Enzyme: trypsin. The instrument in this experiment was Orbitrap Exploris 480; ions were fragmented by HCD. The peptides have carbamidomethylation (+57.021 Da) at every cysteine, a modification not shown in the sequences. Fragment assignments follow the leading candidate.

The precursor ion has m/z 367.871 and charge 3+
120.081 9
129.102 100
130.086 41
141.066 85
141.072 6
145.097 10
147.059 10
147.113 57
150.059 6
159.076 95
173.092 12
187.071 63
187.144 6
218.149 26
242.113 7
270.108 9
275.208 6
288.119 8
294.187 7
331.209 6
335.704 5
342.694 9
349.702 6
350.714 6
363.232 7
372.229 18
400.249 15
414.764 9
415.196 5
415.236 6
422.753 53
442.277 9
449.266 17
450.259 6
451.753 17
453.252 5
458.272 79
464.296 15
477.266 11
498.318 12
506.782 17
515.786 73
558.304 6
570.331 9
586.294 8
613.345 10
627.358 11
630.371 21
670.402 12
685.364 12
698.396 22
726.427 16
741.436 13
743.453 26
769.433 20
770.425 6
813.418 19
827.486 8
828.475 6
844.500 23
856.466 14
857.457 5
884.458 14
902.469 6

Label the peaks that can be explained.
147.113: y1 +K | 218.149: y2 +A | 630.371: y5 +RQQ | 743.453: y6 +L | 372.229: y6++ | 844.500: y7 +T | 422.753: y7++ | 458.272: y8++ +A | 515.786: y9++ +D | 187.071: b2 +AD | 884.458: b8 | 129.102: y1-H2O | 130.086: y1-NH3 | 613.345: y5-NH3 | 726.427: y6-NH3 | 449.266: y8-H2O++ | 506.782: y9-H2O++ | 159.076: a2 | 856.466: a8 | 145.097: internal AT-CO | 173.092: internal AT | 270.108: internal DAT-H2O | 288.119: internal DAT | 442.277: internal ATLR

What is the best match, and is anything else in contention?
ADATLRQQAK (99%)

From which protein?
non-specific serine/threonine protein kinase (LOC113503141, A0A7E5WKW3), residues 1236 to 1245.